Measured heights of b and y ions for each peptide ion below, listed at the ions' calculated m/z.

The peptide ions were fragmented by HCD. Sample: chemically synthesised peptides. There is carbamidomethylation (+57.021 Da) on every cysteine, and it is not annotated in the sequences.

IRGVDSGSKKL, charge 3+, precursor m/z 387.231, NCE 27
132.102 102 y1
238.166 20 y4 2+
260.197 102 y2
266.676 122 y5 2+
270.192 41 b2
271.158 122 b5 2+
310.192 939 y6 2+
314.674 41 b6 2+
327.214 41 b3
367.706 61 y7 2+
388.292 61 y3
426.282 184 b4
475.324 102 y4
514.796 286 b10 2+
523.801 939 y10 2+
532.345 184 y5
541.309 1000 b5
619.377 143 y6
628.341 41 b6
685.363 61 b7
734.404 41 y7
772.395 61 b8
900.490 61 b9

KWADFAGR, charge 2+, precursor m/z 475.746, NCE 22
303.178 20 y3
315.182 80 b2
386.219 30 b3
411.698 70 y7 2+
450.246 190 y4
501.246 110 b4
565.273 100 y5
636.310 630 y6
822.389 1000 y7

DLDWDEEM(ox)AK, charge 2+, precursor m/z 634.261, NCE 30
147.113 120 y1
218.150 70 y2
229.118 690 b2
344.145 440 b3
365.185 130 y3
462.692 50 y7 2+
494.228 160 y4
530.225 50 b4
576.747 10 y9 2+
623.271 350 y5
645.251 20 b5
738.297 1000 y6
924.377 780 y7
1039.404 950 y8

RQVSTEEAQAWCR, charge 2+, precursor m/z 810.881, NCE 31
175.119 1000 y1
335.150 160 y2
384.235 150 b3
550.770 180 b10 2+
701.358 430 b6
791.362 560 y6
830.400 630 b7
920.404 390 y7
1029.496 390 b9
1100.533 460 b10
1237.527 230 y10
1286.612 310 b11
1336.595 200 y11
1464.654 480 y12

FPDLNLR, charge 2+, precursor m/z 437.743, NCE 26
175.119 20 y1
245.128 40 b2
360.155 20 b3
364.208 1000 y6 2+
402.246 40 y3
515.330 90 y4
630.357 340 y5
727.410 270 y6

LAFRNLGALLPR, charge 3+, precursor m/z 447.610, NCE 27
175.119 40 y1
185.128 100 b2
249.674 10 y4 2+
272.172 190 y2
385.256 200 y3
386.727 20 b7 2+
422.245 10 b8 2+
498.340 220 y4
505.317 50 y9 2+
569.377 140 y5
578.851 1000 y10 2+
602.341 90 b5
614.370 880 y11 2+
626.398 220 y6
715.425 20 b6
772.446 80 b7
843.484 130 b8
853.525 10 y8
956.568 40 b9

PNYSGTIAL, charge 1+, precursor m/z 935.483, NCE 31
212.103 1000 b2
375.166 833 b3
462.198 365 b4
519.220 208 b5
620.267 510 b6
733.352 219 b7
804.389 188 b8

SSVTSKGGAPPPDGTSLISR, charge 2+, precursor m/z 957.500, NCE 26
175.119 20 y1
262.151 20 y2
274.140 10 b3
375.187 50 b4
462.219 40 b5
575.351 10 y5
590.314 60 b6
647.336 60 b7
704.357 40 b8
726.894 50 y15 2+
733.420 250 y7
770.410 70 y16 2+
775.394 730 b9
820.934 90 y17 2+
870.468 20 y18 2+
872.447 50 b10
945.500 20 y9
1042.553 90 y10
1139.605 1000 y11
1181.580 160 b13
1210.643 50 y12
1267.664 50 y13
1324.686 280 y14
1539.765 20 b17

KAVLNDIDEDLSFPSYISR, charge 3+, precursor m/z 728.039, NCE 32
175.119 50 y1
200.139 10 b2
262.151 40 y2
299.208 40 b3
361.695 230 y6 2+
375.235 40 y3
412.292 60 b4
435.229 40 y7 2+
499.761 10 b9 2+
526.335 20 b5
538.298 80 y4
557.275 20 b10 2+
625.330 180 y5
641.362 80 b6
657.333 20 b12 2+
722.383 1000 y6
754.446 80 b7
869.452 300 y7
956.484 300 y8
998.515 50 b9
1069.568 30 y9
1113.542 290 b10
1184.595 10 y10
1226.626 30 b11
1313.637 40 y11
1460.727 10 b13